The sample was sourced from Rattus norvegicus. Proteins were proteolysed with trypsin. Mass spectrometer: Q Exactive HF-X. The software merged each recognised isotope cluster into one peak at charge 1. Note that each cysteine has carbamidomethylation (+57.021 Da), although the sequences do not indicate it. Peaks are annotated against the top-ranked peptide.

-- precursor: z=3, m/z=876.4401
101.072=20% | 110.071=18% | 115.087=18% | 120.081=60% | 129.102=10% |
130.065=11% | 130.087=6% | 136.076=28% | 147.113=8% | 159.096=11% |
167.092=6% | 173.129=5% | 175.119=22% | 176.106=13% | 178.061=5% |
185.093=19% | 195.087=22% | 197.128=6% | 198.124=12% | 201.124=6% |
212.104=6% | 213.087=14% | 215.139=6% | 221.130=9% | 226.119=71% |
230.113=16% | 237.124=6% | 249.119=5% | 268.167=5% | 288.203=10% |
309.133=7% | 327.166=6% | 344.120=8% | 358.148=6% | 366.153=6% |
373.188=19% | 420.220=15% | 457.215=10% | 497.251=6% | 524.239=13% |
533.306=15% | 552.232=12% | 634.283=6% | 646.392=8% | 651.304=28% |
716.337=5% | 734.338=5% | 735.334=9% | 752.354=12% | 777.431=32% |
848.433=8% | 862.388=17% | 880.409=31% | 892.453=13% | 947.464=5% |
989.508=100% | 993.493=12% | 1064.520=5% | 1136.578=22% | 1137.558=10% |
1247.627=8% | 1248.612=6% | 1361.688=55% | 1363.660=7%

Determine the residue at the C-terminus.
Arginine [R].

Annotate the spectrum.
y1 +R at 175.119; y4 +SAS at 420.220; y5 +L at 533.306; y6 +I at 646.392; y7 +M at 777.431; y8 +D at 892.453; y9 +P at 989.508; y10 +F at 1136.578; y12 +PQ at 1361.688; b2 +GH at 195.087; b3 +N at 309.133; b4 +G at 366.153; b5 +W at 552.232; b6 +V at 651.304; b7 +T at 752.354; b8 +Q at 880.409; b9 +I at 993.493; b9++ at 497.251; b10 +A at 1064.520; b13 +TTP at 1363.660; y11-NH3 at 1247.627; b6-NH3 at 634.283; b7-H2O at 734.338; b7-NH3 at 735.334; b8-H2O at 862.388; b12-H2O at 1248.612; a2 at 167.092; a5 at 524.239; internal VT-CO at 173.129; internal PD-CO at 185.093; internal PQ-CO at 198.124; internal VT at 201.124; internal TQ-H2O at 212.104; internal PD at 213.087; internal PQ at 226.119; internal TQ at 230.113; internal TPQ at 327.166; internal PQF at 373.188; internal PDMI at 457.215; immonium Q at 101.072; immonium H at 110.071; immonium F at 120.081

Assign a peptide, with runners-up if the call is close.
GHNGWVTQIATTPQFPDMILSASR
P(correct): 99%
Also possible: none found

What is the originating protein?
Small ribosomal subunit protein RACK1 (Rack1, P63245), residues 13 to 36 (not unique: other genes encoding it, 1).